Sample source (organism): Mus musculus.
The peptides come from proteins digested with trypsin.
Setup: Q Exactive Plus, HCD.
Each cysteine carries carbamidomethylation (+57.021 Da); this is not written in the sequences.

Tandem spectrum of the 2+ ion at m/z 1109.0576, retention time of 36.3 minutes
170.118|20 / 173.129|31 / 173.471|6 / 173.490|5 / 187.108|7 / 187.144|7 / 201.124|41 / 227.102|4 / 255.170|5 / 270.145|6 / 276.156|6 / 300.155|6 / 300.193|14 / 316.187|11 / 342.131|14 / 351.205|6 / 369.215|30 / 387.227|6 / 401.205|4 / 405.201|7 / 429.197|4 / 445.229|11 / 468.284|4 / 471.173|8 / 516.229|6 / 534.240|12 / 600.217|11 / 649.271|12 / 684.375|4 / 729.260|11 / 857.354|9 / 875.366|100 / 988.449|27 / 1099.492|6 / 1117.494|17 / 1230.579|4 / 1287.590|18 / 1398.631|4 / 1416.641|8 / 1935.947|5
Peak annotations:
| m/z | ion |
|---|---|
| 276.156 | y2 +EK |
| 405.201 | y3 +E |
| 534.240 | y4 +E |
| 649.271 | y5 +D |
| 875.366 | y7 +PE |
| 988.449 | y8 +L |
| 1117.494 | y9 +E |
| 1230.579 | y10 +L |
| 1287.590 | y11 +G |
| 1416.641 | y12 +E |
| 201.124 | b2 +SL |
| 300.193 | b3 +V |
| 387.227 | b4 +S |
| 516.229 | y4-H2O |
| 857.354 | y7-H2O |
| 1099.492 | y9-H2O |
| 1398.631 | y12-H2O |
| 369.215 | b4-H2O |
| 468.284 | b5-H2O |
| 173.129 | a2 |
| 187.108 | internal-VS |
| 227.102 | internal-PE |
| 300.155 | internal-EGL |
| 316.187 | internal-TK[+86.0368] |
| 342.131 | internal-PED |
| 401.205 | internal-K[+86.0368]EG |
| 429.197 | internal-EGLE |
| 445.229 | internal-TK[+86.0368]E |
| 471.173 | internal-PEDE |
| 600.217 | internal-PEDEE |
| 729.260 | internal-PEDEEE |
Sequence: SLVSVTK[+86.0368]EGLELPEDEEEK
Confidence in the match: highly likely
Modified residues: hydroxyisobutyrylation on K7; Elemental formula: C95H157N21O39; Calculated monoisotopic mass: 2216.0948 Da; Error: +2.7 ppm; Share of listed intensity explained: 88%; Bonds covered: 13 of 18; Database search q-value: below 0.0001; Organism: Mus musculus; Observed mass: 2216.101 Da